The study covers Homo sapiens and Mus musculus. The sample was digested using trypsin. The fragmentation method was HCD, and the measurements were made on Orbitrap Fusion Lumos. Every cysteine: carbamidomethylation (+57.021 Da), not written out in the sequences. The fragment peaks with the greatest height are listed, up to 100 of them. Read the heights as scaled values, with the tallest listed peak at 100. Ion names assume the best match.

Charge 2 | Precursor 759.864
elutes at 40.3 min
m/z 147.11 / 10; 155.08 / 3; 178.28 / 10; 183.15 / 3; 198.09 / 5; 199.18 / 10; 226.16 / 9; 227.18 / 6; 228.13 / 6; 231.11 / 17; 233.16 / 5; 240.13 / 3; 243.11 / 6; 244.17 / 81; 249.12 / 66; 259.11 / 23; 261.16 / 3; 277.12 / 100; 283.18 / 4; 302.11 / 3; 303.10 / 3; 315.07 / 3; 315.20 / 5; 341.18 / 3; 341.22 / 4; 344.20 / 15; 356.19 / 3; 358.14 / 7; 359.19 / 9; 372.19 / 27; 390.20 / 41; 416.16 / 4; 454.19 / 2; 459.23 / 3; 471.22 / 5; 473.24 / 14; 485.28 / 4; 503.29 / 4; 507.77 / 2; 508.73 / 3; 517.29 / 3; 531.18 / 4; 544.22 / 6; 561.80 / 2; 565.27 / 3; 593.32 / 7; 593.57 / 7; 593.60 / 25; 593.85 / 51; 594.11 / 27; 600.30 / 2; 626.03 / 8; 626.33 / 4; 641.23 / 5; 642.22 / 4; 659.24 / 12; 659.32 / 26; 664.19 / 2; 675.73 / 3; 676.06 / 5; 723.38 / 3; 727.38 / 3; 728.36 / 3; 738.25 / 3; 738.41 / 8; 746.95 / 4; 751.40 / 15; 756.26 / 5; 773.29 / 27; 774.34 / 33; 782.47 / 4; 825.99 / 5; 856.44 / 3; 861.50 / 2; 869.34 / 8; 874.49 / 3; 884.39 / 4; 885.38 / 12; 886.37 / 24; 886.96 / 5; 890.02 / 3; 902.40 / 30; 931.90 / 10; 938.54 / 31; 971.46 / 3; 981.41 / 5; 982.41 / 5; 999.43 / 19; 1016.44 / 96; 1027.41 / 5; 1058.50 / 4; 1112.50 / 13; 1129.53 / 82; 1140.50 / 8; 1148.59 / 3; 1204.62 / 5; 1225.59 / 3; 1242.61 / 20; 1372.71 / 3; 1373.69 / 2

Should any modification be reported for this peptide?
None to report.

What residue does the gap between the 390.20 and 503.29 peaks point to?
For a gap of 113.09, the match is leucine or isoleucine (L/I), with residue mass 113.08.

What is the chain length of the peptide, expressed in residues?
Peptide length = 12 residues.

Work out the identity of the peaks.
y1 147.11, internal IL-CO 199.18, y2-H2O 226.16, internal IL 227.18, internal LN 228.13, internal FI-CO 233.16, internal NQ 243.11, y2 244.17, a2 249.12, b2-H2O 259.11, internal FI 261.16, b2 277.12, internal DW 302.11, y3-H2O 341.18, internal ILN 341.22, internal LNQ 356.19, internal NQD 358.14, y3 359.19, b3-H2O 372.19, b3 390.20, internal DWN 416.16, internal LNQD 471.22, y4 473.24, b4-H2O 485.28, b4 503.29, y8^2 508.73, internal DWND 531.18, internal NQDW 544.22, y9^2 565.27, b5-NH3 600.30, y5 659.32, b6-H2O 727.38, b6-NH3 728.36, y6 774.34, y7-H2O 884.39, y7-NH3 885.38, y7 902.40, y8 1016.44, y9-NH3 1112.50, y9 1129.53, y10-NH3 1225.59, y10 1242.61

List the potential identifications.
EFILNQDWNDPK, 99%